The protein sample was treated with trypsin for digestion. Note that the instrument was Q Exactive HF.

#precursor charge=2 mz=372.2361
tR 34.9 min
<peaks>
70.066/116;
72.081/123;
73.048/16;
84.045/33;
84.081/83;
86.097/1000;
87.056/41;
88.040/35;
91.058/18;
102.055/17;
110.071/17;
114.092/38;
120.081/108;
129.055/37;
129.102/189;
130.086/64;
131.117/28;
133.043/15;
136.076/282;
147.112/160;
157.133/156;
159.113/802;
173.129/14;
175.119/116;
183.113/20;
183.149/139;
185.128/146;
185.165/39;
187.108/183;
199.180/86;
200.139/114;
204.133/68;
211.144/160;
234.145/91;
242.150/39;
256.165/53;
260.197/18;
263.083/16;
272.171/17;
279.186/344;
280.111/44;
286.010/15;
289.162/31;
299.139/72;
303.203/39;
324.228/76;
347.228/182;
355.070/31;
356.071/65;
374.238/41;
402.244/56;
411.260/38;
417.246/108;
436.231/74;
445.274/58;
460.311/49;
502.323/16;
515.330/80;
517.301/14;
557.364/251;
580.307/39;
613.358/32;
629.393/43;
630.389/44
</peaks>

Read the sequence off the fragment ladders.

The precursor's neutral mass is 742.458 Da, given m/z 372.2361 and charge 2+.

y ladder from the C-terminus, baseline water + proton = 19.018:
y1 147.112: +128.094 = K
y2 234.145: +87.033 = S
y3 347.228: +113.083 = L/I
y4 460.311: +113.083 = L/I
y5 557.364: +97.053 = P
Taking the last y ion from MH+ leaves 186.10 = a gap, perhaps S + V

From these steps alone: (186.10 Da)PLLSK. L stands for leucine or isoleucine, which have the same mass.

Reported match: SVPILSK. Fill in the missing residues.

The gap of 186.10 is SV, calculated 186.100.
Peptide mass: 742.459 Da (calculated).

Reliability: 98%
Peak assignments:
70.066: imm. P
72.081: imm. V
84.081: imm. K-NH3
86.097: imm. L/I
129.102: y1-H2O
130.086: y1-NH3
147.112: y1
159.113: a2
183.149: internal-PI-CO
187.108: b2
211.144: internal-PI
234.145: y2
256.165: a3
279.186: y5(2+)
324.228: internal-PIL
347.228: y3
411.260: internal-PILS
460.311: y4
557.364: y5